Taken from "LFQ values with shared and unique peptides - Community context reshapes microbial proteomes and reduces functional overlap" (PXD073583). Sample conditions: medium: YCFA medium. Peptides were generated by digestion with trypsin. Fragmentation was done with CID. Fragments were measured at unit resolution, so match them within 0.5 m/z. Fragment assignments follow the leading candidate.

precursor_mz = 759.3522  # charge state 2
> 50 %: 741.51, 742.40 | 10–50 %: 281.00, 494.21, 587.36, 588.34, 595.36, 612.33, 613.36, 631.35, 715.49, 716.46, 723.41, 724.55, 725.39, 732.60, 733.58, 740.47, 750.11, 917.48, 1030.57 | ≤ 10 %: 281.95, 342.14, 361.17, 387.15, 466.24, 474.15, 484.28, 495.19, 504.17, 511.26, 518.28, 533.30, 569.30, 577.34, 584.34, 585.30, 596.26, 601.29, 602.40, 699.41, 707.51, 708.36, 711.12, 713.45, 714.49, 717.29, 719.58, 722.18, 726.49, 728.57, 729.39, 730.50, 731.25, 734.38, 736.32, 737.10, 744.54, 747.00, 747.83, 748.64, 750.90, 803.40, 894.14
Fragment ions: 342.14 -> b4-H2O, 585.30 -> y5-NH3, 601.29 -> b6, 602.40 -> y5, 699.41 -> y6-NH3, 715.49 -> b7, 716.46 -> y6, 717.29 -> y6 isotope, 803.40 -> y7, 917.48 -> y8, 1030.57 -> y9
Proposed peptide: GNTSQLNSNQANNR - highly likely, 90%
Molecular formula: C57H96N24O25 | Theoretical neutral mass: 1516.6978 Da | Explained intensity: 13% | Backbone bonds with an ion: 5 of 13 | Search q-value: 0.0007 | Protein match: Uncharacterized protein (SAMN02745229_00774, A0A1M5UWW7)